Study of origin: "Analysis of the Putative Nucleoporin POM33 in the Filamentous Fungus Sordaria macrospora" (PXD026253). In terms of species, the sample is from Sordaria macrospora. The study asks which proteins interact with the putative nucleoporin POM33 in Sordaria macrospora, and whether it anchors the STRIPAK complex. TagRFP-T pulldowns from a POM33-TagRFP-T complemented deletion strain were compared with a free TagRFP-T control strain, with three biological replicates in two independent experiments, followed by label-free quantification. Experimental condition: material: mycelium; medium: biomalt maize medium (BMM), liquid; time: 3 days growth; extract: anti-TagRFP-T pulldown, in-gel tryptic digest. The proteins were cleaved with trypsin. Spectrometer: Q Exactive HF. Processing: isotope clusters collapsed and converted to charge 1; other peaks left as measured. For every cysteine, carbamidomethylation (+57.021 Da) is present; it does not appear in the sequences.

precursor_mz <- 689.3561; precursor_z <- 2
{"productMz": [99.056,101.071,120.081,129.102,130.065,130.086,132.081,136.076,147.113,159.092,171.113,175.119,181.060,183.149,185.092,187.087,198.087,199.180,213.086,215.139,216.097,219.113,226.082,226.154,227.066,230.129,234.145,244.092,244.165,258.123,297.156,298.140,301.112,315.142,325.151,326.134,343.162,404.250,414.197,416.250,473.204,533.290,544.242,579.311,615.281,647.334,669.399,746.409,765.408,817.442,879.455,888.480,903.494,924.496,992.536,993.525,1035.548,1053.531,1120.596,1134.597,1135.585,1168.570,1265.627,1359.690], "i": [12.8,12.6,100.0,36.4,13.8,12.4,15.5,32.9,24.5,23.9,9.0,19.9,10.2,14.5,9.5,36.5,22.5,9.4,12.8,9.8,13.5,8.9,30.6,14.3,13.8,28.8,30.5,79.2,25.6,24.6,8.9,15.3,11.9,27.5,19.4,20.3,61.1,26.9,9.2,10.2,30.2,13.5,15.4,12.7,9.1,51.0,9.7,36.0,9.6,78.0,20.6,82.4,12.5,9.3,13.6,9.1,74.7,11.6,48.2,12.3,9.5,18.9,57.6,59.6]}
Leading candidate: QDVFAAVNEGISK
Posterior probability: 99%
PTMs: none
Formula: C60H96N16O21
Calculated monoisotopic mass: 1376.6936 Da
Precursor mass error: +2.9 ppm
Intensity explained: 56%
Bond coverage: 10 of 12
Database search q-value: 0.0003
Protein match: Transport protein USO1 (SMACR_09359, A0A8S8ZFR5)
Residues: 692-704
Observed mass: 1376.698 Da
Stretches of unproven order: Q1-D2, G10-I11
Assigned peaks: [(101.07, "a1+"), (120.08, "imm(F)"), (129.10, "y1-H2O+"), (130.09, "y1-NH3+"), (147.11, "y1+"), (171.11, "AV internal"), (216.10, "a2+"), (219.11, "FA internal"), (226.08, "b2-H2O+"), (227.07, "b2-NH3+"), (234.15, "y2+"), (244.09, "b2+"), (301.11, "NEG internal"), (325.15, "b3-H2O+"), (326.13, "b3-NH3+"), (343.16, "b3+"), (404.25, "y4+"), (414.20, "AVNE internal"), (473.20, "b4-NH3+"), (533.29, "y5+"), (544.24, "b5-NH3+"), (615.28, "b6-NH3+"), (647.33, "y6+"), (746.41, "y7+"), (817.44, "y8+"), (888.48, "y9+"), (1035.55, "y10+")]